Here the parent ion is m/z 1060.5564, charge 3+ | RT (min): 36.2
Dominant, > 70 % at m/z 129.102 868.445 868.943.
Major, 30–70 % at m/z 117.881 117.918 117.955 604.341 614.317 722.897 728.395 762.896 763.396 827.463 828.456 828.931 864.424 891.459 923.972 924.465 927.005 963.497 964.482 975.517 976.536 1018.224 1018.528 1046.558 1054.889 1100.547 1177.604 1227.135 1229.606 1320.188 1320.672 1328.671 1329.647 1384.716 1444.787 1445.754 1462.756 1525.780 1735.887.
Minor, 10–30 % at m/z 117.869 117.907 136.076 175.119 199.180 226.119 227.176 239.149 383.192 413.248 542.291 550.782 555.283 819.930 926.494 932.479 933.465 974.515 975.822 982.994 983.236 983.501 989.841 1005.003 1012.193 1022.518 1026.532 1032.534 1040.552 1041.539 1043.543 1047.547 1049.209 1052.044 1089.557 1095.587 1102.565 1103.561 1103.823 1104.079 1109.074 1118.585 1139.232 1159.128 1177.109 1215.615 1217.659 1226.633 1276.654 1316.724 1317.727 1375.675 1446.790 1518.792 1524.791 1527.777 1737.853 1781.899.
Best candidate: KQGVESVVFDKVQPNPVVEHVMEASSLAR
How sure: very strong
Monoisotopic mass: 3178.6445 Da | Precursor mass error: +0.9 ppm | Bond coverage: 18 of 28 | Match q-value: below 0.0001 | Order not shown by the fragments: K1-V4, S6-V7, P16-V17, M22-E23, A24-A28
Interpreted peaks: 175.119 y1 | 239.149 b2-H2O | 413.248 b4 | 542.291 b5 | 550.782 y10^2 | 604.341 y6 | 722.897 b13^2 | 728.395 b7 | 762.896 y14^2 | 763.396 y14^2 isotope | 819.930 y15^2 | 827.463 b8 | 828.456 b15^2 | 864.424 y8 | 868.445 y16^2 | 868.943 y16^2 isotope | 923.972 y17-NH3^2 | 926.494 b17^2 | 932.479 y17^2 | 963.497 y9 | 974.515 b9 | 1040.552 b19^2 | 1054.889 precursor-NH3^3 | 1089.557 b10 | 1100.547 y10 | 1103.561 y20^2 | 1109.074 b20^2 | 1177.109 y21^2 | 1177.604 y21^2 isotope | 1215.615 b22-NH3^2 | 1217.659 b11 | 1226.633 y22^2 | 1229.606 y11 | 1316.724 b12 | 1317.727 b12 isotope | 1328.671 y12 | 1375.675 y25-NH3^2 | 1444.787 b13 | 1524.791 y14 | 1735.887 y16

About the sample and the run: The sample is from Akkermansia muciniphila ATCC BAA-835. Conditions of this sample: strain: MucT (ATCC BAA-835); material: cells; medium: basal medium; treatment: vehicle control; time: 12 h. The peptides result from digestion with trypsin. Spectra were recorded on Orbitrap Exploris 480 using HCD fragmentation.